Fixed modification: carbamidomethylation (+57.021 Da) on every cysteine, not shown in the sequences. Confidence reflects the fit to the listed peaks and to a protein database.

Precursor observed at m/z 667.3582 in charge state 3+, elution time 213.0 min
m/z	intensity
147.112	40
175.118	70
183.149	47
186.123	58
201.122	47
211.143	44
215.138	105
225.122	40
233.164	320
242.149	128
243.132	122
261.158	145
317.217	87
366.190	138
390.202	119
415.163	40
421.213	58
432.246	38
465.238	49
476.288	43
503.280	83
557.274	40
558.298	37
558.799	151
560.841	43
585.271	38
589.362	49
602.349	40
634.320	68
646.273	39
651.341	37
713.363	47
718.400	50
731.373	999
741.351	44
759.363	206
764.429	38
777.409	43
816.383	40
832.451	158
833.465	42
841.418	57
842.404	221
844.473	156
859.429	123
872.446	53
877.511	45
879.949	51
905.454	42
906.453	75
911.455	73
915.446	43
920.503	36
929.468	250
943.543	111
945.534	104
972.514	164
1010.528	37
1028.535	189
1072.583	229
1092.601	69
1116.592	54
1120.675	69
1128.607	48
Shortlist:
1. IGPEYAGALGVLQPMADGLK - 90%
PTMs: none; Formula: C90H146N22O27S; Monoisotopic mass: 1999.0448 Da; Error: +4.0 ppm; Explained intensity: 51%; Measured neutral mass: 1999.053 Da; Order not fixed by the main ion series: I1-A8, G18-L19
What each peak is: 147.112 (y1); 242.149 (int LQ); 317.217 (y3); 366.190 (y7²⁺); 415.163 (int PMAD); 421.213 (y8-H2O²⁺); 432.246 (y4); 503.280 (y5); 585.271 (int PMADGL); 634.320 (y6); 713.363 (y7-H2O); 731.373 (y7); 741.351 (b8-H2O); 759.363 (b8); 841.418 (y8-H2O); 842.404 (y8-NH3); 859.429 (y8); 872.446 (b9); 911.455 (b10-H2O); 929.468 (b10); 972.514 (y9); 1010.528 (b11-H2O); 1028.535 (b11); 1128.607 (y11)

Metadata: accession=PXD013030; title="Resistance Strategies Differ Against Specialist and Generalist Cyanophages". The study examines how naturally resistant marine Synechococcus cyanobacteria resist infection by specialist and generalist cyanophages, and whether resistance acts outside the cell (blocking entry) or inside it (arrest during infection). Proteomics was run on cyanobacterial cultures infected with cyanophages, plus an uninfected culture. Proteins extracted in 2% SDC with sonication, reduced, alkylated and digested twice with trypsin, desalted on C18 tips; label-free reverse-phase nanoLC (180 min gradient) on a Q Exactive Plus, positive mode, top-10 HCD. The sample: organism: Synechococcus; treatment: cyanophage infection. The digest was prepared with trypsin. Peptides were fragmented with HCD.